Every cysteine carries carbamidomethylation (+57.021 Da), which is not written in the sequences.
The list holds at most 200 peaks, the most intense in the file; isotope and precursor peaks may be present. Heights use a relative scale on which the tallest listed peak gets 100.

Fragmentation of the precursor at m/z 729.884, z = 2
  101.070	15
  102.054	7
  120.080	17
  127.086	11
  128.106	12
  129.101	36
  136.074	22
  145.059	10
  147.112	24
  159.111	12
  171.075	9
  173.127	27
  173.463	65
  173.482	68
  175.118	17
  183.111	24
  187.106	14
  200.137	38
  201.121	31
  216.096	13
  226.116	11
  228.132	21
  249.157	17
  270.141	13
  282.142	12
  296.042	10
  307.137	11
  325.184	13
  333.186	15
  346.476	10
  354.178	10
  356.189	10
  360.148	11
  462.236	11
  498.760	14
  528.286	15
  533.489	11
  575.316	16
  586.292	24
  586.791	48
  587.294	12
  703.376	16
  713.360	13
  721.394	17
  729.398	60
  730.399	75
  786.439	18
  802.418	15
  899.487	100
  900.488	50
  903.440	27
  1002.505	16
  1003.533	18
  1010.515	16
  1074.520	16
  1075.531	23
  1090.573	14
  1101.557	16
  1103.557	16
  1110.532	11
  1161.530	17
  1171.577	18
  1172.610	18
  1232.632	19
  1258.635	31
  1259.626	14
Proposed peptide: VTSGSQPVQLEWK
Probability correct: 99%
Modified residues: none
Theoretical neutral mass: 1457.7514 Da
Cleavages seen: 7 of 12
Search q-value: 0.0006
Order not fixed by the main ion series: V1-T2, S3-Q6, P7-V8
Explained peaks:
- y1, 147.112
- y2, 333.186
- y3, 462.236
- y4, 575.316
- y5, 703.376
- y7, 899.487
- y11, 1258.635
- b2, 201.121
- y1-H2O, 129.101
- y8-NH3, 1010.515
- b2-H2O, 183.111
- b3-H2O, 270.141
- a2, 173.127
- QPV internal, 325.184
- SGSQ internal, 360.148
- immonium Q, 101.070
- immonium E, 102.054
- y7+i, 900.488

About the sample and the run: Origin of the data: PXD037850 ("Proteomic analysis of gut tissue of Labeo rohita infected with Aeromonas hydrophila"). The specimen is from Labeo rohita. The sample: material: intestine tissue; treatment: vehicle (PBS injection); time: 48 hours post infection. Digestion enzyme: trypsin. The peptide ions were fragmented by HCD; the mass spectrometer was Orbitrap Fusion.